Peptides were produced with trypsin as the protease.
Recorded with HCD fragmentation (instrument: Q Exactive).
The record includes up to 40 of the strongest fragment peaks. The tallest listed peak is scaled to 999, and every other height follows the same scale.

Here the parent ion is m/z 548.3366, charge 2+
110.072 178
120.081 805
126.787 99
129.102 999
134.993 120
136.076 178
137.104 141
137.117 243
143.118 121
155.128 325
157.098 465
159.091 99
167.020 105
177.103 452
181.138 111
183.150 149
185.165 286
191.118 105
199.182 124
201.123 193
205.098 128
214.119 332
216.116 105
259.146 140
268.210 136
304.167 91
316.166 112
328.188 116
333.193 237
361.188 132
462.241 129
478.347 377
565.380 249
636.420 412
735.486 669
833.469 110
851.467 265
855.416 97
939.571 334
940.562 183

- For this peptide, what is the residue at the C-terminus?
  Lysine, written K.

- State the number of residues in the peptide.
  Residues: 11.

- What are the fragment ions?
    155.128 y1
  268.210 y2
  478.347 y4
  565.380 y5
  636.420 y6
  735.486 y7
  939.571 y9
  157.098 b2
  214.119 b3
  361.188 b4
  137.117 y1-H2O
  129.102 a2
  333.193 a4
  177.103 int. GF-CO
  205.098 int. GF
  304.167 int. VGF
  120.081 Imm-F

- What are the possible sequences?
  GVGFVASPLLK[+8.0142] - confident

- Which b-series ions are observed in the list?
  b2, b3 and b4.

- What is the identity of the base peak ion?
  The ion observed at m/z 129.102 is a2. It represents the first 2 residues (GV), charge 1+, minus CO.